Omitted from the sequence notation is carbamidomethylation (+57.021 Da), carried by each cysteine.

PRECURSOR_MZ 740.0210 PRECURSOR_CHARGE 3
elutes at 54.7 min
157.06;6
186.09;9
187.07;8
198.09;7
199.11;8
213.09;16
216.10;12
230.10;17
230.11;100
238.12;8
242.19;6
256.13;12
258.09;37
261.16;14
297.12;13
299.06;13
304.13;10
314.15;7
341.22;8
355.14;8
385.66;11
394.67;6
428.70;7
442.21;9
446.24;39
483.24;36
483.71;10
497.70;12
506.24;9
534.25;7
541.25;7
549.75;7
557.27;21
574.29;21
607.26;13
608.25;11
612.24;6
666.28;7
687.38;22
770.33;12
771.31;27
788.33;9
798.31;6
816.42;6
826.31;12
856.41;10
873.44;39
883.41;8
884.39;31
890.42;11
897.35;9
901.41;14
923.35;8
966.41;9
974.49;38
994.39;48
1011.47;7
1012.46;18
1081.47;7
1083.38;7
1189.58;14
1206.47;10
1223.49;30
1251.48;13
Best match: QGQSSHYIQSQTGEIQGQNK
ID confidence: 0.99
Formula: C91H144N30O35 | Mass error: +0.1 ppm | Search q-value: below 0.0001 | Source protein: Repetin (RPTN, Q6XPR3) | Location: 577-596 | Organism: Homo sapiens
Peak identities: b2 = 186.09 | int(GE) = 187.07 | int(QS-H2O) = 198.09 | int(QS) = 216.10 | int(QT) = 230.11 | y2 = 261.16 | b3-NH3 = 297.12 | b6-H2O++ = 304.13 | b3 = 314.15 | b7-H2O++ = 385.66 | b7++ = 394.67 | b8-H2O++ = 442.21 | y4 = 446.24 | b9-H2O++ = 506.24 | b10-H2O++ = 549.75 | y5-NH3 = 557.27 | y5 = 574.29 | b6-H2O = 607.26 | y6 = 687.38 | b7-H2O = 770.33 | b7-NH3 = 771.31 | b7 = 788.33 | y7 = 816.42 | y8 = 873.44 | b8-H2O = 883.41 | b8-NH3 = 884.39 | b8 = 901.41 | y9 = 974.49 | b9-H2O = 1011.47 | b9-NH3 = 1012.46 | y11 = 1189.58

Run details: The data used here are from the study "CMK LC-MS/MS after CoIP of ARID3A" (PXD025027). Species: Homo sapiens. Experimental condition: strain: CMK; health: myeloid leukemia of Down syndrome (cell line); extract: anti-ARID3A pull-down. Enzymatic digestion was performed using trypsin. Which instrument and fragmentation? Q Exactive HF and HCD.